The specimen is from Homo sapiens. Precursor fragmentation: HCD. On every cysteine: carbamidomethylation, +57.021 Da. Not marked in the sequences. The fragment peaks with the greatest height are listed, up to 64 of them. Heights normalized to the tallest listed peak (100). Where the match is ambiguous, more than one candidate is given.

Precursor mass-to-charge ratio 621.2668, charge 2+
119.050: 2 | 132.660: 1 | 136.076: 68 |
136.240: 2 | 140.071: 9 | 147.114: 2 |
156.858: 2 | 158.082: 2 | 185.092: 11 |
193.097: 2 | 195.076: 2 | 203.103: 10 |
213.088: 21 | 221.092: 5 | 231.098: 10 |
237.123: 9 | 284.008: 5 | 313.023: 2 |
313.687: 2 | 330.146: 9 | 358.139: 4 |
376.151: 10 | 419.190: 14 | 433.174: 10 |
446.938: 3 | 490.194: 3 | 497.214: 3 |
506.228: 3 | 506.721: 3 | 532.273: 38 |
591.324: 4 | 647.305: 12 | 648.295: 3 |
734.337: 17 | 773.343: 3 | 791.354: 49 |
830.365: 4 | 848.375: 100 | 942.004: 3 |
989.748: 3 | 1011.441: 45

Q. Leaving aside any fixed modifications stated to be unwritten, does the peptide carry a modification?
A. No, there is none to report.

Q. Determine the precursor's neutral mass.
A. Neutral mass: 1240.519 Da; formula: (m/z − 1.00728) × 2.

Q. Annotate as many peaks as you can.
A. 419.19 [y3 +RED]; 532.27 [y4 +L]; 647.31 [y5 +D]; 734.34 [y6 +S]; 791.35 [y7 +G]; 848.38 [y8 +G]; 1011.44 [y9 +Y]; 506.23 [y9++]; 231.10 [b2 +ET]; 773.34 [y7-H2O]; 830.37 [y8-H2O]; 497.21 [y9-H2O++]; 213.09 [b2-H2O]; 376.15 [b3-H2O]; 433.17 [b4-H2O]; 490.19 [b5-H2O]; 203.10 [a2]; 193.10 [int. YG-CO]; 221.09 [int. YG]; 136.08 [Y immonium]

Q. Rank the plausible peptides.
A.
1. ETYGGSDLRED [0.99]

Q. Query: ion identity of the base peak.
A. mz=848.375; ion=y8; description=the last 8 residues (GGSDLRED), charge 1+

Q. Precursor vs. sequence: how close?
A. The m/z calculates to 621.2677, so the error is -1.4 ppm.